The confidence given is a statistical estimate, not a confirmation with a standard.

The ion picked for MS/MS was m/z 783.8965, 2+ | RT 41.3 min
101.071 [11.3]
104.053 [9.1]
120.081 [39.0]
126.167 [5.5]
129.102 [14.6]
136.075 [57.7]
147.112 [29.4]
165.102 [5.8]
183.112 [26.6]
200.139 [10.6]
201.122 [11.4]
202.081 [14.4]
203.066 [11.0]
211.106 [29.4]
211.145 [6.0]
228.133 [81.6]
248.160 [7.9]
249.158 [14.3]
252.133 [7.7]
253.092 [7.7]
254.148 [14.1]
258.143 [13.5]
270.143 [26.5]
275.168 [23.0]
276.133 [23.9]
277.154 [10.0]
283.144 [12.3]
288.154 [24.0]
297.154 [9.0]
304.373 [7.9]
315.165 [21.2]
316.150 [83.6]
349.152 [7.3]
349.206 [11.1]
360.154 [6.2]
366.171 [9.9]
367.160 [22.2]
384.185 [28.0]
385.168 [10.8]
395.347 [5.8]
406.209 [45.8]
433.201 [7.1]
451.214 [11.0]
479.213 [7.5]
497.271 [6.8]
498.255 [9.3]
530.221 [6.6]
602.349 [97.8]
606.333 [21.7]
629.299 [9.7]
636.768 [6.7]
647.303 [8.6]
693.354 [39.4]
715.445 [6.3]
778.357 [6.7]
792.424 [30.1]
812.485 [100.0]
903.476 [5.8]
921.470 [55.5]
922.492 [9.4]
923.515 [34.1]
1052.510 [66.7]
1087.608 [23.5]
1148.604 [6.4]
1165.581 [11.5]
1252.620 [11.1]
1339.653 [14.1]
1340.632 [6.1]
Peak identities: none made
Sequence: no reliable match

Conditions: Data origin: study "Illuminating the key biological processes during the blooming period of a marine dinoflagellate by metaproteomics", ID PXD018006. The sample derives from Prorocentrum donghaiense. Conditions of this sample: material: cells (field phytoplankton); setting: coastal sea, dinoflagellate bloom area; extract: tryptic peptides, high-pH reversed-phase fraction. Protease for the digest: trypsin. For these measurements the instrument was Q Exactive HF and fragmentation was done by HCD.